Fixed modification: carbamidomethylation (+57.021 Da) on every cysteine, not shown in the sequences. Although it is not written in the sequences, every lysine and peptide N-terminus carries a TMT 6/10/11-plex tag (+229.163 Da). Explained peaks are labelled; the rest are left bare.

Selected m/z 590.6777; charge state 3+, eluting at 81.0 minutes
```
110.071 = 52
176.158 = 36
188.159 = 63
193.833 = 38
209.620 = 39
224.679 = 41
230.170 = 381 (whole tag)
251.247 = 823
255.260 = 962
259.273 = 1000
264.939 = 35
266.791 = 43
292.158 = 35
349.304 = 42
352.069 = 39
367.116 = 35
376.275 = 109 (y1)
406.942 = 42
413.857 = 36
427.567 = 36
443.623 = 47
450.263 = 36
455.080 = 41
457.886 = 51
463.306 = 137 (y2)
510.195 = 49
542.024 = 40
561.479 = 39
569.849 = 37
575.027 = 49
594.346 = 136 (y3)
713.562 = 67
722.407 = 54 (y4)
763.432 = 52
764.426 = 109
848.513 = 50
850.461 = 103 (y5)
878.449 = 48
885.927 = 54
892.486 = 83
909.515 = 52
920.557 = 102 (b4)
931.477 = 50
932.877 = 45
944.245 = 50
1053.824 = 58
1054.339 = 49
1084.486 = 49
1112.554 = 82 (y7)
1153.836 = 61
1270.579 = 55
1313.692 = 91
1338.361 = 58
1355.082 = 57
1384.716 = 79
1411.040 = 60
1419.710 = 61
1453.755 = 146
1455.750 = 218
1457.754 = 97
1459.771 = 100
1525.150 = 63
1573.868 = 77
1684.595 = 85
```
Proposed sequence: AKFDQQMSK
Match confidence: 90%
Modifications: only the fixed ones
Chemical formula: C70[13C]12H135N16[15N]3O21S
Precursor error: -0.1 ppm
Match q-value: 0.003
Protein: Uncharacterized protein (MGAL_10B066915, A0A8B6GLU9)
Measured neutral mass: 1769.011 Da
Order not fixed by the main ion series: A1-K2, F3-D4

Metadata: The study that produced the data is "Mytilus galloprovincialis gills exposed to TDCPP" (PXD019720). The biological source of the sample is Mytilus galloprovincialis. Recorded for this sample: run type: fraction series; material: gills; mixed conditions: control, solvent control (acetone) and TDCPP 10 µg/L at 7 and 28 days; extract: high pH reversed-phase peptide fraction; fraction: fraction 7. The protease used was trypsin. Mass spectrometer: LTQ Orbitrap Elite.